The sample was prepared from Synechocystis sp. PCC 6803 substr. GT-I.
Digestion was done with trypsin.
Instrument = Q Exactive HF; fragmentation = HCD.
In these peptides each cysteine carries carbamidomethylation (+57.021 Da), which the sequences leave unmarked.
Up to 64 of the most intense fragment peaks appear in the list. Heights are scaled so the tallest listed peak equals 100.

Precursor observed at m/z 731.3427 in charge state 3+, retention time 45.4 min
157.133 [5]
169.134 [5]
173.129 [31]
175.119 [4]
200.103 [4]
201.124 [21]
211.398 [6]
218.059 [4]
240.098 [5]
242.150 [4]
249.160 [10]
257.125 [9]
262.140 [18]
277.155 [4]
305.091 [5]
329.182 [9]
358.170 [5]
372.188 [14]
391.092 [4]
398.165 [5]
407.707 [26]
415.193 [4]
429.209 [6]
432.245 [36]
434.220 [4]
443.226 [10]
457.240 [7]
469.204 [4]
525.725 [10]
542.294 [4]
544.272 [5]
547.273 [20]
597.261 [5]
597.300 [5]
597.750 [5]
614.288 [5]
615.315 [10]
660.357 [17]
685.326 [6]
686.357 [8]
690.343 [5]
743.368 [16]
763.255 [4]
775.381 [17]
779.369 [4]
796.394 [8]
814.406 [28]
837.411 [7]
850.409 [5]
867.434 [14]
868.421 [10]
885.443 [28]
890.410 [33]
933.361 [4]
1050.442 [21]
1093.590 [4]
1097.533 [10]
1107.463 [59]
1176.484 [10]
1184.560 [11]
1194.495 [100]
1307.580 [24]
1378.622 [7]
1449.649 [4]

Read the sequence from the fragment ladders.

Since the precursor at m/z 731.3427 has charge 3+, its neutral mass is 2191.006 Da.

y ladder as read from the C-terminus, with water plus a proton (19.018) as the base:
y2 262.140: +243.122 = possibly D + K, or R + S
y4 432.245: +170.105 = possibly A + V, or G + L/I
y5 547.273: +115.028 = D
y6 660.357: +113.084 = L/I
y7 775.381: +115.024 = D
y8 890.410: +115.029 = D
y9 1050.442: +160.032 = C(+57.02)
y10 1107.463: +57.021 = G
y11 1194.495: +87.032 = S
y12 1307.580: +113.085 = L/I
y13 1378.622: +71.042 = A
y14 1449.649: +71.027 = A
Going from the last y ion to the whole peptide (MH+): 742.36 = a stretch that the mass alone does not identify

Starting from a proton (1.007), the b series reads from the N-terminus:
b2 201.124: +200.117 = possibly L/I + S, or T + V
b3 329.182: +128.058 = Q
b4 457.240: +128.058 = Q
b5 544.272: +87.032 = S
b6 615.315: +71.043 = A
b7 743.368: +128.053 = Q
b8 814.406: +71.038 = A
b9 885.443: +71.037 = A

Partial sequence: <gap 200.117>QQSAQAALSGCDDLD<gap 170.105><gap 243.122>. I and L are not distinguished.

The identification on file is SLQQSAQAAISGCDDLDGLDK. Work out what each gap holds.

SL accounts for the 200.117 gap (calc. 200.116).
GL accounts for the 170.105 gap (calc. 170.106).
DK accounts for the 243.122 gap (calc. 243.122).
Peptide mass: 2191.006 Da (calculated).

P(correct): 0.99
Annotated peaks: a2 173.129, int AQ 200.103, b2 201.124, int GC 218.059, int LQ 242.150, int QQ 257.125, y2 262.140, int SGC 305.091, b3 329.182, int SAQA 358.170, int CDD 391.092, int QQSA 415.193, y4 432.245, b4 457.240, y9++ 525.725, b5 544.272, y5 547.273, b6-H2O 597.300, y11++ 597.750, b6 615.315, y6 660.357, b7 743.368, y7 775.381, b8-H2O 796.394, b8 814.406, b9-H2O 867.434, b9-NH3 868.421, b9 885.443, y8 890.410, y9 1050.442, y10 1107.463, y11-H2O 1176.484, y11 1194.495, y12 1307.580, y13 1378.622, y14 1449.649